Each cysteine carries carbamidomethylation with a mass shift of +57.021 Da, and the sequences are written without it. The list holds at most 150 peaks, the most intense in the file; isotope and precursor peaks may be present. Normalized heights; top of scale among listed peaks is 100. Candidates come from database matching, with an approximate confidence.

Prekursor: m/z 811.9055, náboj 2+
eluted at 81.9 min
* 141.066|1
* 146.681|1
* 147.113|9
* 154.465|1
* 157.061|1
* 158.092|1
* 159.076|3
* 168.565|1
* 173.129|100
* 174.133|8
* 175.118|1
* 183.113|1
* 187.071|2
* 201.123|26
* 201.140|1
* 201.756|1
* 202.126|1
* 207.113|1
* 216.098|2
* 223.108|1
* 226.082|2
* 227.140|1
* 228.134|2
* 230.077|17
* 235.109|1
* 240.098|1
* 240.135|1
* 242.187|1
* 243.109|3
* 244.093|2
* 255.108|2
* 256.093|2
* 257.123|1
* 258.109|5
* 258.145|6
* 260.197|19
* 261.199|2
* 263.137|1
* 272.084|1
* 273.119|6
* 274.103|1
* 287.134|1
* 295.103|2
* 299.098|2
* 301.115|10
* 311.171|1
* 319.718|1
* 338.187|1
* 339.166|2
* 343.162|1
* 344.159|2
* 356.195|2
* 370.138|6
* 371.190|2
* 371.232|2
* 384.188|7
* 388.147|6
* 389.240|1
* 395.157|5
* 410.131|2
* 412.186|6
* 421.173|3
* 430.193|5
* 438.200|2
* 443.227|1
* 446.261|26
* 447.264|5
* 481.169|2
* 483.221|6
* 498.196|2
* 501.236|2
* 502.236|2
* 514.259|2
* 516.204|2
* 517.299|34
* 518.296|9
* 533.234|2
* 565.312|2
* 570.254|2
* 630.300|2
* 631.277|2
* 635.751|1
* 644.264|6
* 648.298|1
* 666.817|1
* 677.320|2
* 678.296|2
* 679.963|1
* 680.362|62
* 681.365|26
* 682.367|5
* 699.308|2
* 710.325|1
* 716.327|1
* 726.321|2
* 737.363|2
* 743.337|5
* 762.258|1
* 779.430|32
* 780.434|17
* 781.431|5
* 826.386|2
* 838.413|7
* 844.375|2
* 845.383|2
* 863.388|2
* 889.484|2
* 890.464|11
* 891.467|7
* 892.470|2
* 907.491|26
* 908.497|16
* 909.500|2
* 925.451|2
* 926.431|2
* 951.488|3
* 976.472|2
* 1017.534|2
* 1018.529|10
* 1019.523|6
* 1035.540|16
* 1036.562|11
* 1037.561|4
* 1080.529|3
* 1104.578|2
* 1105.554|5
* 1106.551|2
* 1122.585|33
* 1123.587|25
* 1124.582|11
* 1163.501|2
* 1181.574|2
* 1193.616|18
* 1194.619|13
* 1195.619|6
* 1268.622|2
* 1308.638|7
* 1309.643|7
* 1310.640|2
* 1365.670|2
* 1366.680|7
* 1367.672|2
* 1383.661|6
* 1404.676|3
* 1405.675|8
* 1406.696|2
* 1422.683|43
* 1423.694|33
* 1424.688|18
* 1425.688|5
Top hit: SIGGDASQQVYAGELK
Conf.: firm
Next best: n/a
Precursor error: +1.0 ppm
Protein match: VWFA domain-containing protein (B9G79_15300, A0A1Z3NBI4)
Species: Bdellovibrio bacteriovorus
Labelled peaks:
- 173.129: a2
- 680.362: y6
- 1422.683: y14
- 517.299: y5
- 1423.694: y14 isotope
- 1122.585: y10
- 779.430: y7
- 201.123: b2
- 907.491: y8
- 446.261: y4
- 681.365: y6 isotope
- 1123.587: y10 isotope
- 260.197: y2
- 1424.688: y14 2nd isotope
- 1193.616: y11
- 780.434: y7 isotope
- 230.077: internal GGD
- 1035.540: y9
- 908.497: y8 isotope
- 1194.619: y11 isotope
- 1124.582: y10 2nd isotope
- 890.464: y8-NH3
- 301.115: internal GGDA
- 1018.529: y9-NH3
- 147.113: y1
- 174.133: a2 isotope
- 1405.675: y14-NH3
- 891.467: y8-NH3 isotope
- 1308.638: y12
- 1309.643: y12 isotope
- 1019.523: y9-NH3 isotope
- 412.186: b5-H2O
- 483.221: b6-H2O
- 1195.619: y11 2nd isotope
- 258.145: b3
- 682.367: y6 2nd isotope
- 1425.688: y14 3rd isotope
- 430.193: b5
- 447.264: y4 isotope
- 1105.554: y10-NH3
- 781.431: y7 2nd isotope
- 258.109: internal AGE
- 421.173: internal YAGE
- 1404.676: y14-H2O
- 159.076: internal AS
- 1310.640: y12 2nd isotope
- 889.484: y8-H2O
- 909.500: y8 2nd isotope
- 371.232: y3-H2O
- 261.199: y2 isotope
- 344.159: internal SQQ
- 501.236: b6
- 1017.534: y9-H2O
- 1365.670: y13
- 371.190: internal AGEL
- 926.431: b10-NH3
- 1106.551: y10-NH3 isotope
- 216.098: internal SQ
- 244.093: internal GDA
- 187.071: internal DA
- 1104.578: y10-H2O
- 570.254: b7-H2O
- 356.195: internal QQV
- 892.470: y8-NH3 2nd isotope
- 844.375: b9
- 845.383: b9 isotope
- 256.093: internal DAS-H2O
- 228.134: internal QV
- 389.240: y3
- 343.162: internal IGGD
- 240.098: internal AGE-H2O
- 716.327: b8
- 242.187: y2-H2O
- 443.227: internal SQQV
- 257.123: internal QQ
- 235.109: internal YA
- 207.113: internal YA-CO
- 202.126: b2 isotope
- 287.134: internal ASQ
- 274.103: internal DAS
- 183.113: b2-H2O
- 263.137: internal VY
- 240.135: b3-H2O
- 141.066: internal AS-H2O

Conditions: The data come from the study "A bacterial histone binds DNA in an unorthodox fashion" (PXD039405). Experimental condition: organism: Bdellovibrio bacteriovorus; material: cells; extract: whole cell extract; method: Q Exactive, HCD, 120 min gradient. The proteins had been digested by trypsin. MS/MS fragmentation: HCD.